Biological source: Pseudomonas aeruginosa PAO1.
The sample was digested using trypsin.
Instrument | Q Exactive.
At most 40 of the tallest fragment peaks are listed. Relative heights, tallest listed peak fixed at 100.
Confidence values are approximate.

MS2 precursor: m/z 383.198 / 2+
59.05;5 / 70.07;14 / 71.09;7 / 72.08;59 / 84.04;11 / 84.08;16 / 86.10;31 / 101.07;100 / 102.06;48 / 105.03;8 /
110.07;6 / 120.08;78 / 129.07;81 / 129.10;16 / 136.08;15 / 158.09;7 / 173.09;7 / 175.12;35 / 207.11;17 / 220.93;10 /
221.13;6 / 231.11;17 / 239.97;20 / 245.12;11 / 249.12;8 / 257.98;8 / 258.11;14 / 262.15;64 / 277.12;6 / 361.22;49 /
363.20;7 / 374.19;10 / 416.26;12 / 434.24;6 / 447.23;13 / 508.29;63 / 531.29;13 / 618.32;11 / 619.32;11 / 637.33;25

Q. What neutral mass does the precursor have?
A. The expression (m/z − 1.00728) × 2 evaluates to 764.381 Da.

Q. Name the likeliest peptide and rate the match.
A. GAEFVSR
Assignment confidence: 0.99
Alternatives: none close

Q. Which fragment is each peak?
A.
72.08: immonium V
84.04: immonium E-H2O
101.07: a(2)
102.06: immonium E
120.08: immonium F
129.07: b(2)
158.09: y(1)-NH3
175.12: y(1)
245.12: y(2)-NH3
249.12: int(EF-CO)
258.11: b(3)
262.15: y(2)
277.12: int(EF)
361.22: y(3)
374.19: parent-H2O++
508.29: y(4)
619.32: y(5)-H2O
637.33: y(5)